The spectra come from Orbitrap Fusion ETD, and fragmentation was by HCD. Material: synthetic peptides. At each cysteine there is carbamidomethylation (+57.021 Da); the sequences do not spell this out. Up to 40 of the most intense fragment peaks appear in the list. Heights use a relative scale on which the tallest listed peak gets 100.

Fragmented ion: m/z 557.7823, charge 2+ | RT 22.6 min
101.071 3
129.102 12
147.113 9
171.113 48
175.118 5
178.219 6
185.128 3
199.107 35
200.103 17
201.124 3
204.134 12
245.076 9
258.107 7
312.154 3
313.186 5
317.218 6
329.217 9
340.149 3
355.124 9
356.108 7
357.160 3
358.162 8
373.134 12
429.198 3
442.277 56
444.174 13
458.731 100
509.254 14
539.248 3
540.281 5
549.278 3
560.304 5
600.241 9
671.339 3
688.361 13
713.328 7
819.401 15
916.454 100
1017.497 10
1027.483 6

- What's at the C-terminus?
  K (lysine).

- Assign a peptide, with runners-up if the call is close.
  PTPMQNEIGK
Confidence in the match: high, 99%

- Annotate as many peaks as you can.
  immonium Q 101.07, y1-H2O 129.10, y1 147.11, a2 171.11, b2 199.11, y2 204.13, y3 317.22, int PMQ 357.16, y8++ 458.73, y9++ 509.25, y5 560.30, int PMQNE 600.24, y6-NH3 671.34, y6 688.36, int PMQNEI 713.33, y7 819.40, y8 916.45, y9 1017.50

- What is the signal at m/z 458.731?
  mz=458.731; ion=y8++; description=the last 8 residues (PMQNEIGK), charge 2+

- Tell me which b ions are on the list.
  b2.

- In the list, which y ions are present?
  y1, y2, y3, y5, y6, y7, y8 and y9.